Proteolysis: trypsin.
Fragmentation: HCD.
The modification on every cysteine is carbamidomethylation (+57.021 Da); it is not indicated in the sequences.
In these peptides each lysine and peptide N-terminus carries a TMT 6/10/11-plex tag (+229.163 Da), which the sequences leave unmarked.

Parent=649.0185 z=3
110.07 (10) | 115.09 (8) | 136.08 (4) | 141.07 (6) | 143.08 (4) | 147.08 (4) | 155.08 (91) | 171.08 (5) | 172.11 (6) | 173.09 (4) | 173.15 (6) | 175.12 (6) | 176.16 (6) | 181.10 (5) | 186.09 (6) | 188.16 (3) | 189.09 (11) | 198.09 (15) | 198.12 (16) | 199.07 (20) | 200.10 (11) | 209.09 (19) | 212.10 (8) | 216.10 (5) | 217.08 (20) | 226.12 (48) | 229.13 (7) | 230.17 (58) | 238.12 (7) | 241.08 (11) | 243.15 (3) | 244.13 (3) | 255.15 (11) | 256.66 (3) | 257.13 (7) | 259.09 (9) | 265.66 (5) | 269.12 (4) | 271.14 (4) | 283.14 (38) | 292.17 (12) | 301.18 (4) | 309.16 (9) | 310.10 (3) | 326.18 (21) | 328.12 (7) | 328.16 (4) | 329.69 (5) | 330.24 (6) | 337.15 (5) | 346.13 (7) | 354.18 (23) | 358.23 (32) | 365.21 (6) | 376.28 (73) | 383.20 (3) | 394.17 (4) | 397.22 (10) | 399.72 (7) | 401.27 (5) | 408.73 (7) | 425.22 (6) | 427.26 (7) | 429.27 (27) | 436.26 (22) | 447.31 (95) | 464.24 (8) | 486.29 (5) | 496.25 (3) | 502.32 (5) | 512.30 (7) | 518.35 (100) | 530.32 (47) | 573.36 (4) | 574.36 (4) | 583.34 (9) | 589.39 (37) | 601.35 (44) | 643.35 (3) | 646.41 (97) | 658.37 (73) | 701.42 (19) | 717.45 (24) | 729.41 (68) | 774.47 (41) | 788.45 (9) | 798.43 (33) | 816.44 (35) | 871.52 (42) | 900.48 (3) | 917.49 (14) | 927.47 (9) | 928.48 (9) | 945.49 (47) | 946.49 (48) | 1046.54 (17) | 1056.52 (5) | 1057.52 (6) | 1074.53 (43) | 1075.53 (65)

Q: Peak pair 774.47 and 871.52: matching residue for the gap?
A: The distance between the peaks is 97.05, which fits the residue mass of proline (P), 97.05.

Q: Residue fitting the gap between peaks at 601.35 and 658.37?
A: Delta = 57.02; match: glycine (G) (residue mass 57.02).

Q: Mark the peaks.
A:
- y3, 518.35
- y5, 646.41
- y2, 447.31
- internal PG, 155.08
- b5, 658.37
- y1, 376.28
- b6, 729.41
- cleaved tag, 230.17
- internal PGA, 226.12
- b8 M+1, 946.49
- b3, 530.32
- b8, 945.49
- b4, 601.35
- b9, 1074.53
- y8, 871.52
- y7, 774.47
- internal PGAG, 283.14
- y4, 589.39
- b7, 816.44
- b7-H2O, 798.43
- b1, 358.23
- b2, 429.27
- y6, 717.45
- internal PGAGA, 354.18
- y8(2+), 436.26
- internal SE, 217.08
- internal SE-H2O, 199.07
- a6, 701.42
- a9, 1046.54
- internal GAS-H2O, 198.09
- a8, 917.49
- internal EE-H2O, 241.08
- internal SE-CO, 189.09
- internal AGA, 200.10
- a7, 788.45
- b8-H2O M+1, 928.48
- b4-H2O, 583.34
- b8-H2O, 927.47
- internal EE, 259.09
- internal AA-CO, 115.09
- internal SEE-H2O, 328.12
- internal GAGA, 257.13
- b3-H2O, 512.30
- internal SEE, 346.13
- internal PGAGAA, 425.22
- b9-H2O M+1, 1057.52
- internal GAG, 186.09
- a1, 330.24
- a3, 502.32
- a2, 401.27
- b9-H2O, 1056.52
- internal GAS, 216.10
- internal AA, 143.08
- internal AGAA, 271.14
- internal AT, 173.09
- a4, 573.36
- internal ATA, 244.13
- p-NH3(3+), 643.35

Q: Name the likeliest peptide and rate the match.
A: QATAGASEEPGAGAAAK (near certain, 99%)